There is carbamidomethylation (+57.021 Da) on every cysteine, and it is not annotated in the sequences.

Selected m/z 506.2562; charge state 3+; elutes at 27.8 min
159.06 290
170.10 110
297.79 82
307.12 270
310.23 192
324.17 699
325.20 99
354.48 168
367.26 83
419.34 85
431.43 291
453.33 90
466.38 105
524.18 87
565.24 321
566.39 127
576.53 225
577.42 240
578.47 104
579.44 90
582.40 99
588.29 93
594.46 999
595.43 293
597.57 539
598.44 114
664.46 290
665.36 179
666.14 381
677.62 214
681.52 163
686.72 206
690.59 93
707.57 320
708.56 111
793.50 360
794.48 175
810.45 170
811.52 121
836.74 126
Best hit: WHEEVEIYRQK
Posterior probability: 0.99
Alternatives: none
Formula: C69H101N19O20; Precursor error: -0.2 ppm; Bonds covered: 8 of 10; Residues whose order the peaks leave open: R9-K11
Fragment assignments:
y4 2+: 297.79
b2: 324.17
y5 2+: 354.48
y3: 431.43
b3: 453.33
y4-NH3: 577.42
y4-NH3 13C: 578.47
b4: 582.40
y4: 594.46
y4 13C: 595.43
y9 2+: 597.57
y10 2+: 666.14
b5: 681.52
y5: 707.57
y5 13C: 708.56
b6: 810.45
y6: 836.74

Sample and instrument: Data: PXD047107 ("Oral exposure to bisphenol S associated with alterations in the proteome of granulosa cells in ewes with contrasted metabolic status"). The sample material stems from Ovis aries. Sample details: strain: Ile-de-France; material: granulosa cells from preovulatory follicles; fraction: gel band 3. Proteolysis was carried out with trypsin. Instrument of acquisition: LTQ Orbitrap Velos. MS2 resolution: low (0.5 m/z tolerance).